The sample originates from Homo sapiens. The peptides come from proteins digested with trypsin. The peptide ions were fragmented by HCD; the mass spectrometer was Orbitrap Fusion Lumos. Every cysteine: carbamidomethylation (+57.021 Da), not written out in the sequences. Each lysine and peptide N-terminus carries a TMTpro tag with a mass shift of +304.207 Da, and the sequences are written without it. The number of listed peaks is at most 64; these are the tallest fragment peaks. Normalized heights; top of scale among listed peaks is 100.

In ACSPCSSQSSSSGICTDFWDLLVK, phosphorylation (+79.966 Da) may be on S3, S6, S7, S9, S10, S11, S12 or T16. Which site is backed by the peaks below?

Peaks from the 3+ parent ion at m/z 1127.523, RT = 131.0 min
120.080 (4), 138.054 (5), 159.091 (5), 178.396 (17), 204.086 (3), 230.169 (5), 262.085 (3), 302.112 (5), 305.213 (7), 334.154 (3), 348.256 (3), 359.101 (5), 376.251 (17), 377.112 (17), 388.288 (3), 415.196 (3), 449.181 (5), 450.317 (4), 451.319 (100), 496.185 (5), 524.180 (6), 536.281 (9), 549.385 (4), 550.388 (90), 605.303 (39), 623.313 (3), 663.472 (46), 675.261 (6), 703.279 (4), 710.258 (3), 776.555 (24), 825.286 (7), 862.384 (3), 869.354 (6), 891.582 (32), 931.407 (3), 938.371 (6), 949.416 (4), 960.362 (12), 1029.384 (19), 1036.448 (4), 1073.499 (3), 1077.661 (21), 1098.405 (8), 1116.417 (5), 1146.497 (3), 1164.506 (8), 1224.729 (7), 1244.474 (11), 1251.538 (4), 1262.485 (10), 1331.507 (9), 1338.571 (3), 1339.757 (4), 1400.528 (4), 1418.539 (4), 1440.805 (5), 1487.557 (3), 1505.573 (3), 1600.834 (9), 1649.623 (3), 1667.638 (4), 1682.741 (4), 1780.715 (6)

The peptide is ACS(ph)PCSSQSSSSGICTDFWDLLVK; the site is S3. The evidence from b3 at 703.279 and b5 at 960.362 fits S3 and not S6. The evidence from b3 at 703.279 and b5 at 960.362 fits S3 and not S7. Compatible with b3 at 703.279, b5 at 960.362 and b8 at 1262.485: S3. Not compatible: S9.

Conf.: very strong, 99%
Fragment ions:
| m/z | ion |
|---|---|
| 120.080 | F immonium |
| 159.091 | W immonium |
| 262.085 | internal-CT |
| 302.112 | internal-WD |
| 305.213 | whole tag |
| 334.154 | internal-FW |
| 348.256 | a1 |
| 359.101 | internal-CTD-H2O |
| 376.251 | b1 |
| 377.112 | internal-CTD |
| 415.196 | internal-WDL |
| 449.181 | internal-DFW |
| 451.319 | y1 |
| 524.180 | internal-CTDF |
| 536.281 | b2 |
| 550.388 | y2 |
| 605.303 | b3-H3PO4 |
| 663.472 | y3 |
| 703.279 | b3 |
| 776.555 | y4 |
| 862.384 | b5-H3PO4 |
| 891.582 | y5 |
| 949.416 | b6-H3PO4 |
| 960.362 | b5 |
| 1029.384 | b6-H2O |
| 1036.448 | b7-H3PO4 |
| 1077.661 | y6 |
| 1116.417 | b7-H2O |
| 1164.506 | b8-H3PO4 |
| 1224.729 | y7 |
| 1244.474 | b8-H2O |
| 1251.538 | b9-H3PO4 |
| 1262.485 | b8 |
| 1331.507 | b9-H2O |
| 1338.571 | b10-H3PO4 |
| 1339.757 | y8 |
| 1418.539 | b10-H2O |
| 1440.805 | y9 |
| 1505.573 | b11-H2O |
| 1600.834 | y10 |
| 1649.623 | b13-H2O |
| 1667.638 | b13 |
| 1682.741 | b14-H3PO4 |
| 1780.715 | b14 |